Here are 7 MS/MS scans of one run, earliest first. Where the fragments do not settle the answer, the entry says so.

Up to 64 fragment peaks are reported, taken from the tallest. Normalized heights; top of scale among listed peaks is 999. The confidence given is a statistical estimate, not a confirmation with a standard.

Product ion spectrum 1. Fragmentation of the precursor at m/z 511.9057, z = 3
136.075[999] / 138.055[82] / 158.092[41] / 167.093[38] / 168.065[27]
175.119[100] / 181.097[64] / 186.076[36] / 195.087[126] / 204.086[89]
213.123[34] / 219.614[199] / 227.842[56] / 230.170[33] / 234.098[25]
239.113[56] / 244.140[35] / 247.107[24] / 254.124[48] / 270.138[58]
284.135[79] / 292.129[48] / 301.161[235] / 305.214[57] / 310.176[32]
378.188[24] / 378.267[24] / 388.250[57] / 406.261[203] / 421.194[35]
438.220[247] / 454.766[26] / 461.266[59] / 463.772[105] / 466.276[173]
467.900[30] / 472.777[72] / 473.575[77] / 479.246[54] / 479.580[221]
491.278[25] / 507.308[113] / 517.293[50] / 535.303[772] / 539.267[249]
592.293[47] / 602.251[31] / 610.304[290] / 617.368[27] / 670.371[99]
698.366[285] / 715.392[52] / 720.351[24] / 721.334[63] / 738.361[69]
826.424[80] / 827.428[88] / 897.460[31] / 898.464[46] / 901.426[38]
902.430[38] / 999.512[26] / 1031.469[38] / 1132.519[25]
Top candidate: (tmtpro)-TEYQATHGS(ph)R
ID confidence: 0.99
Formula: C55[13C]7H98N17[15N]2O24P | Calculated mass: 1532.6945 Da | Mass error: +0.5 ppm
Annotation:
136.075[999] [immonium Y] / 138.055[82] [?] / 158.092[41] [y1-NH3] / 167.093[38] [int(HG-CO)] / 168.065[27] [?]
175.119[100] [y1] / 181.097[64] [?] / 186.076[36] [?] / 195.087[126] [int(HG)] / 204.086[89] [?]
213.123[34] [?] / 219.614[199] [y4-H3PO4^2+] / 227.842[56] [?] / 230.170[33] [?] / 234.098[25] [?]
239.113[56] [int(TH)] / 244.140[35] [y2-H3PO4] / 247.107[24] [?] / 254.124[48] [?] / 270.138[58] [y5-H3PO4^2+]
284.135[79] [?] / 292.129[48] [int(YQ)] / 301.161[235] [y3-H3PO4] / 305.214[57] [tag ion] / 310.176[32] [?]
378.188[24] [?] / 378.267[24] [a1] / 388.250[57] [?] / 406.261[203] [b1] / 421.194[35] [?]
438.220[247] [y4-H3PO4] / 454.766[26] [?] / 461.266[59] [?] / 463.772[105] [?] / 466.276[173] [?]
467.900[30] [?] / 472.777[72] [?] / 473.575[77] [?] / 479.246[54] [precursor-H3PO4^3+] / 479.580[221] [?]
491.278[25] [?] / 507.308[113] [a2] / 517.293[50] [b2-H2O] / 535.303[772] [b2] / 539.267[249] [y5-H3PO4]
592.293[47] [?] / 602.251[31] [?] / 610.304[290] [y6-H3PO4] / 617.368[27] [?] / 670.371[99] [a3]
698.366[285] [b3] / 715.392[52] [?] / 720.351[24] [?] / 721.334[63] [?] / 738.361[69] [y7-H3PO4]
826.424[80] [b4] / 827.428[88] [?] / 897.460[31] [b5] / 898.464[46] [?] / 901.426[38] [y8-H3PO4]
902.430[38] [y8-H3PO4 isotope] / 999.512[26] [?] / 1031.469[38] [?] / 1132.519[25] [?]

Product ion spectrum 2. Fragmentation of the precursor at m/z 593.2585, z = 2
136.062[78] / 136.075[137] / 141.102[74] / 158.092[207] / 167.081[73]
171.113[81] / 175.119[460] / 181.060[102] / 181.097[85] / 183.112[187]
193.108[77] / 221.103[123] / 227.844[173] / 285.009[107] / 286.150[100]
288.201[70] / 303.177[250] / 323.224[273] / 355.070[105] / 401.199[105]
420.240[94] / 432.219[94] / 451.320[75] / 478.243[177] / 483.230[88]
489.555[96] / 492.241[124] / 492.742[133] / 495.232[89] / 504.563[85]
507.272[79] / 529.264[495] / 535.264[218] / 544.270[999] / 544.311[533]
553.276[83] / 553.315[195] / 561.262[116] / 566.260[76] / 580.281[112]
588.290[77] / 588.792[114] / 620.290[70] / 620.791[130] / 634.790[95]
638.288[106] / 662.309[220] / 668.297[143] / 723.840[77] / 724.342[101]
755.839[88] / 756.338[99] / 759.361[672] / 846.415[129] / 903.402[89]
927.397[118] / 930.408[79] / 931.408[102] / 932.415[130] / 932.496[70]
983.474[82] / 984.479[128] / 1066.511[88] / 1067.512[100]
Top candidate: (tmtpro)-DSYSSS(ph)R
ID confidence: 0.45
Alternative assignments: (tmtpro)-DSYS(ph)SSR, probability 0.25; (tmtpro)-DSYSS(ph)SR, probability 0.20
Annotation, taking the likeliest candidate:
136.062[78] [?] / 136.075[137] [immonium Y] / 141.102[74] [?] / 158.092[207] [y1-NH3] / 167.081[73] [?]
171.113[81] [?] / 175.119[460] [y1] / 181.060[102] [?] / 181.097[85] [?] / 183.112[187] [?]
193.108[77] [?] / 221.103[123] [?] / 227.844[173] [?] / 285.009[107] [?] / 286.150[100] [?]
288.201[70] [?] / 303.177[250] [?] / 323.224[273] [?] / 355.070[105] [?] / 401.199[105] [?]
420.240[94] [b1] / 432.219[94] [?] / 451.320[75] [?] / 478.243[177] [?] / 483.230[88] [?]
489.555[96] [?] / 492.241[124] [?] / 492.742[133] [?] / 495.232[89] [?] / 504.563[85] [?]
507.272[79] [b2] / 529.264[495] [?] / 535.264[218] [?] / 544.270[999] [precursor-H3PO4^2+] / 544.311[533] [?]
553.276[83] [?] / 553.315[195] [?] / 561.262[116] [?] / 566.260[76] [?] / 580.281[112] [?]
588.290[77] [?] / 588.792[114] [?] / 620.290[70] [?] / 620.791[130] [?] / 634.790[95] [?]
638.288[106] [?] / 662.309[220] [?] / 668.297[143] [y6-H3PO4] / 723.840[77] [?] / 724.342[101] [?]
755.839[88] [?] / 756.338[99] [?] / 759.361[672] [?] / 846.415[129] [?] / 903.402[89] [?]
927.397[118] [?] / 930.408[79] [?] / 931.408[102] [?] / 932.415[130] [?] / 932.496[70] [?]
983.474[82] [?] / 984.479[128] [?] / 1066.511[88] [?] / 1067.512[100] [?]

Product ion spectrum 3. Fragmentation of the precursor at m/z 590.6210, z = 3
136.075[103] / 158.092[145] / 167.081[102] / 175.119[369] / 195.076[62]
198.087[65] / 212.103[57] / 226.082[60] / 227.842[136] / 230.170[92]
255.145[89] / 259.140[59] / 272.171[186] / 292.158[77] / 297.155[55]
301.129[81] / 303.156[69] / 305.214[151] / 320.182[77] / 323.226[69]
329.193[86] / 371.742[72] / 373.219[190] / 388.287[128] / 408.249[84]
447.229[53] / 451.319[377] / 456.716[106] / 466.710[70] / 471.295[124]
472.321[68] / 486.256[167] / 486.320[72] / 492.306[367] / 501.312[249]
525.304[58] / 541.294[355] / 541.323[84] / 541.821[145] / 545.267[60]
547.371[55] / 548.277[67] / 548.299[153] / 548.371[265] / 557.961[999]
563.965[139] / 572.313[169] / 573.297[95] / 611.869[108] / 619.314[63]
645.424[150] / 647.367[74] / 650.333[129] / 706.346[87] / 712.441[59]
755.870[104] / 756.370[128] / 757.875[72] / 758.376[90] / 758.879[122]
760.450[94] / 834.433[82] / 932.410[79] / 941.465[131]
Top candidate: (tmtpro)-GS(ph)GSRPGIEGDTPR
ID confidence: 0.50
Alternative assignments: (tmtpro)-GSGS(ph)RPGIEGDTPR, probability 0.40
Annotation, taking the likeliest candidate:
136.075[103] [?] / 158.092[145] [y1-NH3] / 167.081[102] [?] / 175.119[369] [y1] / 195.076[62] [?]
198.087[65] [?] / 212.103[57] [?] / 226.082[60] [?] / 227.842[136] [?] / 230.170[92] [?]
255.145[89] [y2-NH3] / 259.140[59] [?] / 272.171[186] [y2] / 292.158[77] [?] / 297.155[55] [?]
301.129[81] [?] / 303.156[69] [?] / 305.214[151] [tag ion] / 320.182[77] [?] / 323.226[69] [?]
329.193[86] [?] / 371.742[72] [?] / 373.219[190] [y3] / 388.287[128] [?] / 408.249[84] [?]
447.229[53] [?] / 451.319[377] [?] / 456.716[106] [?] / 466.710[70] [?] / 471.295[124] [?]
472.321[68] [?] / 486.256[167] [?] / 486.320[72] [?] / 492.306[367] [?] / 501.312[249] [?]
525.304[58] [?] / 541.294[355] [?] / 541.323[84] [?] / 541.821[145] [?] / 545.267[60] [y5]
547.371[55] [?] / 548.277[67] [?] / 548.299[153] [?] / 548.371[265] [?] / 557.961[999] [precursor-H3PO4^3+]
563.965[139] [?] / 572.313[169] [?] / 573.297[95] [?] / 611.869[108] [?] / 619.314[63] [?]
645.424[150] [?] / 647.367[74] [?] / 650.333[129] [b11-H3PO4^2+] / 706.346[87] [?] / 712.441[59] [?]
755.870[104] [?] / 756.370[128] [?] / 757.875[72] [?] / 758.376[90] [?] / 758.879[122] [?]
760.450[94] [?] / 834.433[82] [?] / 932.410[79] [?] / 941.465[131] [y9]

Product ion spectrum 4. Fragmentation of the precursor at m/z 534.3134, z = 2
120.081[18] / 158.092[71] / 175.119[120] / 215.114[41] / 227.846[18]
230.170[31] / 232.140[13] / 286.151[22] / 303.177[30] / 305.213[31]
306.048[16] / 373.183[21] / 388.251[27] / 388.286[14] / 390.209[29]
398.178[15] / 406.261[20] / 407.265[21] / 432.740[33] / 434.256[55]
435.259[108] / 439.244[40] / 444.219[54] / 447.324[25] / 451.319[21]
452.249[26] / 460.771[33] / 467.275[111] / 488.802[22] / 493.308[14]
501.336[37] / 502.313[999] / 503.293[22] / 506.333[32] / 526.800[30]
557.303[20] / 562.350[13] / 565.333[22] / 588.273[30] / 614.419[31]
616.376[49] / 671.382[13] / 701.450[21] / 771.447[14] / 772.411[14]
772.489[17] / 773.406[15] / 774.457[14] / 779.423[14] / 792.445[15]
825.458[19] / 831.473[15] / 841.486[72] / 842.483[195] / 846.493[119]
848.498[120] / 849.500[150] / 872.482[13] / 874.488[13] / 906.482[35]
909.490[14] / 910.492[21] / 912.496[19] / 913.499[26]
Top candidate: (tmtpro)-M(ox)LLSAGR
ID confidence: 0.90
Formula: C39[13C]7H83N11[15N]2O13S | Calculated mass: 1066.6130 Da | Mass error: -0.7 ppm | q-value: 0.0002
Annotation:
120.081[18] [?] / 158.092[71] [y1-NH3] / 175.119[120] [y1] / 215.114[41] [y2-NH3] / 227.846[18] [?]
230.170[31] [?] / 232.140[13] [y2] / 286.151[22] [y3-NH3] / 303.177[30] [y3] / 305.213[31] [tag ion]
306.048[16] [?] / 373.183[21] [y4-NH3] / 388.251[27] [?] / 388.286[14] [?] / 390.209[29] [y4]
398.178[15] [?] / 406.261[20] [?] / 407.265[21] [?] / 432.740[33] [?] / 434.256[55] [?]
435.259[108] [?] / 439.244[40] [?] / 444.219[54] [?] / 447.324[25] [?] / 451.319[21] [?]
452.249[26] [b1] / 460.771[33] [?] / 467.275[111] [?] / 488.802[22] [?] / 493.308[14] [?]
501.336[37] [b2-CH4SO] / 502.313[999] [precursor-CH4SO^2+] / 503.293[22] [y5] / 506.333[32] [?] / 526.800[30] [?]
557.303[20] [?] / 562.350[13] [?] / 565.333[22] [b2] / 588.273[30] [?] / 614.419[31] [b3-CH4SO]
616.376[49] [y6] / 671.382[13] [?] / 701.450[21] [b4-CH4SO] / 771.447[14] [?] / 772.411[14] [?]
772.489[17] [b5-CH4SO] / 773.406[15] [?] / 774.457[14] [?] / 779.423[14] [?] / 792.445[15] [?]
825.458[19] [?] / 831.473[15] [?] / 841.486[72] [?] / 842.483[195] [?] / 846.493[119] [?]
848.498[120] [?] / 849.500[150] [?] / 872.482[13] [?] / 874.488[13] [?] / 906.482[35] [?]
909.490[14] [?] / 910.492[21] [?] / 912.496[19] [?] / 913.499[26] [?]

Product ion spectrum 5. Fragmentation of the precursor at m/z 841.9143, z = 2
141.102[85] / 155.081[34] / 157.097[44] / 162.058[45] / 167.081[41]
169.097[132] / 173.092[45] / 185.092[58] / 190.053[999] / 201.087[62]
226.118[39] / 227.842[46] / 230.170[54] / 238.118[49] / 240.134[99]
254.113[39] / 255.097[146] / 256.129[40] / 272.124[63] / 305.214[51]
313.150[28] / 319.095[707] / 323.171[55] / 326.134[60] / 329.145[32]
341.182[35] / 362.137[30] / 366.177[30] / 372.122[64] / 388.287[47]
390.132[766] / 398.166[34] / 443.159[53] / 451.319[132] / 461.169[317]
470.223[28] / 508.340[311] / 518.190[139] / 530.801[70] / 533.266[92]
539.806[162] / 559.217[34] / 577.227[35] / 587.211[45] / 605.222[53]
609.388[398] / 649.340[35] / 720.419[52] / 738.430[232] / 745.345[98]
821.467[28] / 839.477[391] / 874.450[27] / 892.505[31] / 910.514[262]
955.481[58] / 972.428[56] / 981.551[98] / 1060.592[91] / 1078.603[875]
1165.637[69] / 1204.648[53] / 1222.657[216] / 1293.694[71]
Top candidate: (ac)-M(ox)EAAGSPAATETGK(tmtpro)
ID confidence: 0.99
Formula: C63[13C]7H116N16[15N]2O27S | Calculated mass: 1681.8154 Da | Mass error: -0.8 ppm | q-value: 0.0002
Annotation:
141.102[85] [int(PA-CO)] / 155.081[34] [int(AT-H2O)] / 157.097[44] [int(SP-CO)] / 162.058[45] [a1] / 167.081[41] [int(SP-H2O)]
169.097[132] [int(PA)] / 173.092[45] [int(AT)] / 185.092[58] [int(SP)] / 190.053[999] [b1] / 201.087[62] [int(EA)]
226.118[39] [?] / 227.842[46] [?] / 230.170[54] [?] / 238.118[49] [int(SPA-H2O)] / 240.134[99] [int(PAA)]
254.113[39] [int(EAA-H2O)] / 255.097[146] [b2-CH4SO] / 256.129[40] [int(SPA)] / 272.124[63] [int(EAA)] / 305.214[51] [tag ion]
313.150[28] [int(AGSP)] / 319.095[707] [b2] / 323.171[55] [?] / 326.134[60] [b3-CH4SO] / 329.145[32] [int(EAAG)]
341.182[35] [int(PAAT)] / 362.137[30] [a3] / 366.177[30] [?] / 372.122[64] [b3-H2O] / 388.287[47] [?]
390.132[766] [b3] / 398.166[34] [?] / 443.159[53] [b4-H2O] / 451.319[132] [y1] / 461.169[317] [b4]
470.223[28] [int(PAATE)] / 508.340[311] [y2] / 518.190[139] [b5] / 530.801[70] [y8-H2O^2+] / 533.266[92] [?]
539.806[162] [y8^2+] / 559.217[34] [?] / 577.227[35] [a6] / 587.211[45] [b6-H2O] / 605.222[53] [b6]
609.388[398] [y3] / 649.340[35] [?] / 720.419[52] [y4-H2O] / 738.430[232] [y4] / 745.345[98] [?]
821.467[28] [y5-H2O] / 839.477[391] [y5] / 874.450[27] [?] / 892.505[31] [y6-H2O] / 910.514[262] [y6]
955.481[58] [?] / 972.428[56] [?] / 981.551[98] [y7] / 1060.592[91] [y8-H2O] / 1078.603[875] [y8]
1165.637[69] [y9] / 1204.648[53] [y10-H2O] / 1222.657[216] [y10] / 1293.694[71] [y11]

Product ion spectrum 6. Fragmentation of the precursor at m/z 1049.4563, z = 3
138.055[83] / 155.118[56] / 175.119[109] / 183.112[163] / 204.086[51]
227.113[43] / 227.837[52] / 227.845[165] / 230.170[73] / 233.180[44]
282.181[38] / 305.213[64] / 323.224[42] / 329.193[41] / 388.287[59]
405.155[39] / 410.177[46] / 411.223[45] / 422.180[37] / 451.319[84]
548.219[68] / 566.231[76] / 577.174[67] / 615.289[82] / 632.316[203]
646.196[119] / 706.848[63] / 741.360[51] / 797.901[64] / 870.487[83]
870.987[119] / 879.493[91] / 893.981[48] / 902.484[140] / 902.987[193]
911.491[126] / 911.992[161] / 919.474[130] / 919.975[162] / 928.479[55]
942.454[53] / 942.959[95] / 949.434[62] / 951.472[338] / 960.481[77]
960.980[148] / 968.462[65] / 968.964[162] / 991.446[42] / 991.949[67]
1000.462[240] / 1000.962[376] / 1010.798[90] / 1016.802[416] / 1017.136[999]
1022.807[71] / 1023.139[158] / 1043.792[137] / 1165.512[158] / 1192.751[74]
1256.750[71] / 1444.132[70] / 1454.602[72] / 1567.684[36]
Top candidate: (tmtpro)-S(ph)SSSLGSGSSRDSISSDSETSEPLSC(cam)R
ID confidence: 0.35
Alternative assignments: (tmtpro)-SS(ph)SSLGSGSSRDSISSDSETSEPLSC(cam)R, probability 0.15; (tmtpro)-SSS(ph)SLGSGSSRDSISSDSETSEPLSC(cam)R, probability 0.15; (tmtpro)-SSSS(ph)LGSGSSRDSISSDSETSEPLSC(cam)R, probability 0.10; another sequence or form, probability 0.25
Annotation, taking the likeliest candidate:
138.055[83] [?] / 155.118[56] [?] / 175.119[109] [y1] / 183.112[163] [?] / 204.086[51] [?]
227.113[43] [?] / 227.837[52] [?] / 227.845[165] [?] / 230.170[73] [?] / 233.180[44] [?]
282.181[38] [?] / 305.213[64] [tag ion] / 323.224[42] [?] / 329.193[41] [?] / 388.287[59] [?]
405.155[39] [y3-NH3] / 410.177[46] [?] / 411.223[45] [?] / 422.180[37] [y3] / 451.319[84] [?]
548.219[68] [?] / 566.231[76] [?] / 577.174[67] [?] / 615.289[82] [y5-NH3] / 632.316[203] [y5]
646.196[119] [?] / 706.848[63] [?] / 741.360[51] [b13-H3PO4^2+] / 797.901[64] [b14-H3PO4^2+] / 870.487[83] [?]
870.987[119] [?] / 879.493[91] [?] / 893.981[48] [?] / 902.484[140] [?] / 902.987[193] [?]
911.491[126] [?] / 911.992[161] [?] / 919.474[130] [?] / 919.975[162] [?] / 928.479[55] [?]
942.454[53] [b17-H3PO4^2+] / 942.959[95] [b17-H3PO4^2+ isotope] / 949.434[62] [y8] / 951.472[338] [?] / 960.481[77] [?]
960.980[148] [?] / 968.462[65] [?] / 968.964[162] [?] / 991.446[42] [?] / 991.949[67] [?]
1000.462[240] [?] / 1000.962[376] [?] / 1010.798[90] [?] / 1016.802[416] [precursor-H3PO4^3+] / 1017.136[999] [precursor-H3PO4^3+ isotope]
1022.807[71] [?] / 1023.139[158] [?] / 1043.792[137] [precursor-NH3^3+] / 1165.512[158] [y10] / 1192.751[74] [?]
1256.750[71] [?] / 1444.132[70] [?] / 1454.602[72] [y13] / 1567.684[36] [y14]

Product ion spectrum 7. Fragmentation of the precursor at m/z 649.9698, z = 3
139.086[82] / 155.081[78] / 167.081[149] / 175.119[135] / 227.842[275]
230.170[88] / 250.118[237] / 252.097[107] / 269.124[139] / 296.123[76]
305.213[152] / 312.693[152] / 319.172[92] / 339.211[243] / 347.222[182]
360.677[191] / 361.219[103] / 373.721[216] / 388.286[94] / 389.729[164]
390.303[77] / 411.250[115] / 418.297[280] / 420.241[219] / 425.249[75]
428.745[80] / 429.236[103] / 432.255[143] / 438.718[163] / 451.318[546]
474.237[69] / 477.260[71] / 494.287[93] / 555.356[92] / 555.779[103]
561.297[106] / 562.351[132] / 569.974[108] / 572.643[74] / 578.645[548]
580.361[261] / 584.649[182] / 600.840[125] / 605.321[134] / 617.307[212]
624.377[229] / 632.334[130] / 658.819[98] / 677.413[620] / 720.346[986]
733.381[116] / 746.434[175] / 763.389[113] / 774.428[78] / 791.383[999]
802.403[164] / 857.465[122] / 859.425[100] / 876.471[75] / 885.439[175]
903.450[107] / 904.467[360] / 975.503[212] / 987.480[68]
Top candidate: (tmtpro)-LHS(ph)PGATS(ph)TAELGSR
ID confidence: 0.90
Formula: C69[13C]7H129N21[15N]2O32P2 | Calculated mass: 1946.8825 Da | Mass error: +2.6 ppm
Annotation:
139.086[82] [?] / 155.081[78] [?] / 167.081[149] [?] / 175.119[135] [y1] / 227.842[275] [?]
230.170[88] [?] / 250.118[237] [?] / 252.097[107] [?] / 269.124[139] [?] / 296.123[76] [?]
305.213[152] [tag ion] / 312.693[152] [b3-H3PO4^2+] / 319.172[92] [y3] / 339.211[243] [?] / 347.222[182] [?]
360.677[191] [?] / 361.219[103] [b4-H3PO4^2+] / 373.721[216] [?] / 388.286[94] [?] / 389.729[164] [b5-H3PO4^2+]
390.303[77] [a1] / 411.250[115] [?] / 418.297[280] [b1] / 420.241[219] [?] / 425.249[75] [b6-H3PO4^2+]
428.745[80] [?] / 429.236[103] [?] / 432.255[143] [y4] / 438.718[163] [b5^2+] / 451.318[546] [?]
474.237[69] [b6^2+] / 477.260[71] [?] / 494.287[93] [?] / 555.356[92] [b2] / 555.779[103] [?]
561.297[106] [y5] / 562.351[132] [?] / 569.974[108] [?] / 572.643[74] [?] / 578.645[548] [?]
580.361[261] [?] / 584.649[182] [?] / 600.840[125] [?] / 605.321[134] [?] / 617.307[212] [precursor-H3PO4^3+]
624.377[229] [b3-H3PO4] / 632.334[130] [y6] / 658.819[98] [?] / 677.413[620] [?] / 720.346[986] [?]
733.381[116] [y7] / 746.434[175] [?] / 763.389[113] [?] / 774.428[78] [?] / 791.383[999] [?]
802.403[164] [y8-H3PO4] / 857.465[122] [?] / 859.425[100] [?] / 876.471[75] [?] / 885.439[175] [?]
903.450[107] [y9-H3PO4] / 904.467[360] [?] / 975.503[212] [?] / 987.480[68] [?]

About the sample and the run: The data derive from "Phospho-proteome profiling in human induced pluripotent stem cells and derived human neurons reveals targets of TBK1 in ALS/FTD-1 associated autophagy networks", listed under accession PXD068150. Organism of origin: Homo sapiens. The study identifies TBK1 phosphorylation targets linked to ALS/FTD by comparing isogenic induced pluripotent stem cell lines with different TBK1 genotypes, both as proliferating stem cells and as induced excitatory neurons. Samples were multiplexed with TMTpro 18-plex labels and analysed by phosphoproteomics normalised to protein abundance. Sample details: method: TMTpro 18-plex, Orbitrap HCD MS2. Proteins were digested with trypsin. Fragmentation | HCD.